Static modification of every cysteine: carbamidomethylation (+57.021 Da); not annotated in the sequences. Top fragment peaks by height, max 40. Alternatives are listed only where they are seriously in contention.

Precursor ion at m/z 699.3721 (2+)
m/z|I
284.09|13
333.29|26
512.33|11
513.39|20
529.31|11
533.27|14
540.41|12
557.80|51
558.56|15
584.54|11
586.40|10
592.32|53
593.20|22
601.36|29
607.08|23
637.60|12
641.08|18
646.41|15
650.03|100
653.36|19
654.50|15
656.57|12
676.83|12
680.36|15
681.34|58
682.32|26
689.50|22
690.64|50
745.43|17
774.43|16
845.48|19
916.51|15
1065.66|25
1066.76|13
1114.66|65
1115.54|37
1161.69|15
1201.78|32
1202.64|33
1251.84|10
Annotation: 333.29 [y2]; 533.27 [y4]; 646.41 [y5]; 774.43 [y6]; 845.48 [y7]; 916.51 [y8]; 1114.66 [y10]; 557.80 [y10^2]; 1201.78 [y11]; 601.36 [y11^2]; 650.03 [y12^2]; 284.09 [b3]; 1065.66 [b11]; 1251.84 [b12]; 592.32 [y11-H2O^2]; 641.08 [y12-H2O^2]; 690.64 [precursor-H2O^2]; 1066.76 [b11 iso1]; 1115.54 [y10 iso1]
Suggested sequence: VPSPTAAQLAEWK
Probability: 99%
PTMs: none
Precursor error: -3.9 ppm
Explained intensity: 61%
Bonds covered: 10 of 12
Protein's organism: Myxococcus xanthus

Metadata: Biological source: Myxococcus xanthus DK 1622. Recorded for this sample: strain: DK1622; material: colony cells from interaction zone; medium: CTT agar (1.5%); pairing: wild type with wild type (non-boundary); genotype: wild type. Enzyme used for proteolysis: trypsin. Fragmentation was carried out by CID, with LTQ Orbitrap Velos as the instrument. Expect fragment mass errors of up to 0.5 m/z.